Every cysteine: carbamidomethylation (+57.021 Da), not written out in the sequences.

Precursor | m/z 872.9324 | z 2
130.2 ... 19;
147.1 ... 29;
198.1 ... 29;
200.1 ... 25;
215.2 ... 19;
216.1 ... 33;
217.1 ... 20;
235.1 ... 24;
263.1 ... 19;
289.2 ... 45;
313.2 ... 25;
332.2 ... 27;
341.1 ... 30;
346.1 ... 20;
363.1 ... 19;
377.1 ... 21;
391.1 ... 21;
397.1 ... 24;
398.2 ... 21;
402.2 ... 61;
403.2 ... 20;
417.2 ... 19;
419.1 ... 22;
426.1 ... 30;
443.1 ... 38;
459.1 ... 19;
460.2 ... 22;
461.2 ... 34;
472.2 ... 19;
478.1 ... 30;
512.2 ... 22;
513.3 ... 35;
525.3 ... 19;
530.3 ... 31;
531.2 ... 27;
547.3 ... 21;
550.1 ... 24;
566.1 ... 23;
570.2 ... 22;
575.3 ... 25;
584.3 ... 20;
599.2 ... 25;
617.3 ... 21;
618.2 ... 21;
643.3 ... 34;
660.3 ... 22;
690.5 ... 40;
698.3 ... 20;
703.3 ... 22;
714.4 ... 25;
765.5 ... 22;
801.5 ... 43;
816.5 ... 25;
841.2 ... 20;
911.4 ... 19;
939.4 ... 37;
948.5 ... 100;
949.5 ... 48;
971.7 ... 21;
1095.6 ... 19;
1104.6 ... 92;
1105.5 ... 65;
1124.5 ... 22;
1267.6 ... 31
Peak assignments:
147.1 → y1
198.1 → b2-H2O
200.1 → y2-H2O
216.1 → b2
289.2 → y3
346.1 → b3-NH3
363.1 → b3
402.2 → y4
403.2 → y4 iso1
460.2 → b4-H2O
461.2 → b4-NH3
478.1 → b4
512.2 → y5-H2O
513.3 → y5-NH3
530.3 → y5
643.3 → y6
698.3 → b6
714.4 → y7
765.5 → y14++
801.5 → y8
948.5 → y9
949.5 → y9 iso1
1104.6 → y11
1105.5 → y11 iso1
1267.6 → y12
Top candidate: TNM(ox)DYGVFSALQLAAK
Confidence: 99%
Molecular formula: C77H121N19O25S
Theoretical neutral mass: 1743.8502 Da
Precursor error: +0.0 ppm
Intensity explained: 51%
Backbone bonds with an ion: 13 of 15
Species: Trichodesmium erythraeum
Order not fixed by the main ion series: T1-N2

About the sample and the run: The sample derives from Trichodesmium erythraeum IMS101. Proteins extracted, embedded in polyacrylamide tube gel, reduced, alkylated, trypsin digested, peptides extracted; label-free LC-MS/MS on Orbitrap Fusion. Sample conditions: strain: IMS101. Digest: trypsin. Data acquired on Orbitrap Fusion. MS2 resolution: low (0.5 m/z tolerance).